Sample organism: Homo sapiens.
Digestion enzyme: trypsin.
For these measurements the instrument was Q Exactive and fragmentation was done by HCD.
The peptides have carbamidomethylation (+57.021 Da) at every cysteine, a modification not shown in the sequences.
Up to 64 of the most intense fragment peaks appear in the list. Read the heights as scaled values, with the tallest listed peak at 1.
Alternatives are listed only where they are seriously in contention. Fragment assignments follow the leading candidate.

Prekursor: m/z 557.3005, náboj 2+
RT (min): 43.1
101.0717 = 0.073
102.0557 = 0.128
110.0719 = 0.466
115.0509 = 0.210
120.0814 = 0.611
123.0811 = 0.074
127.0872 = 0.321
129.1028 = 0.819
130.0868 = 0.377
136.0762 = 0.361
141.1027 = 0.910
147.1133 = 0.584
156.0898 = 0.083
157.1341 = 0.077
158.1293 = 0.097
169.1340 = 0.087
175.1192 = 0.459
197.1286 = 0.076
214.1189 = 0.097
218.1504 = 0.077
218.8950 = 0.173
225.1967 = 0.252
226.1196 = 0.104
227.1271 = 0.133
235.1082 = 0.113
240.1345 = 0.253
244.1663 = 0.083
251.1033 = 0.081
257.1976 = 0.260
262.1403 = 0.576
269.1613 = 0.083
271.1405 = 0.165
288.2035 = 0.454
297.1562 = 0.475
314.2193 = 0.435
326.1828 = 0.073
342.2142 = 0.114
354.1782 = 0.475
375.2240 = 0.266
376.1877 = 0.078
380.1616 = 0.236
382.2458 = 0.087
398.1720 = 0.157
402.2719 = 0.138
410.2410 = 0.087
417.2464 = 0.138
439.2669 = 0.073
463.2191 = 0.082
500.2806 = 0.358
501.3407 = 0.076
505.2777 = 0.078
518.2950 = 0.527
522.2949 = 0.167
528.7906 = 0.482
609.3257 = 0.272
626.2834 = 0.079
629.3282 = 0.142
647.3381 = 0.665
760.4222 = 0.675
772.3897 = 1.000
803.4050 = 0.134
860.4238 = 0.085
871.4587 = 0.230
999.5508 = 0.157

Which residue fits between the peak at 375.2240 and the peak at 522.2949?
Delta = 147.0709; match: phenylalanine (F) (residue mass 147.0684).

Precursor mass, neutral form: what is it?
Take the m/z, subtract 1.00728, multiply what remains by 2, and you get 1112.586 Da.

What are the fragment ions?
147.1133 is y(1); 262.1403 is y(2); 375.2240 is y(3); 522.2949 is y(4); 609.3257 is y(5); 772.3897 is y(6); 871.4587 is y(7); 342.2142 is b(2); 505.2777 is b(3); 129.1028 is y(1)-H2O; 130.0868 is y(1)-NH3; 314.2193 is a(2); 376.1877 is int(FLD); 380.1616 is int(YSF-H2O); 398.1720 is int(YSF); 463.2191 is int(SFLD); 120.0814 is immonium F; 136.0762 is immonium Y

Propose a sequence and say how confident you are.
K(+114.04)VYSFLDK
Match probability: 0.99

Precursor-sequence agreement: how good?
The expected m/z is 557.3006, making the error -0.1 ppm.

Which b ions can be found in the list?
b2 and b3.

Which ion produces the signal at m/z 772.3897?
m/z 772.3897 is y(6): the last 6 residues (YSFLDK), charge 1+.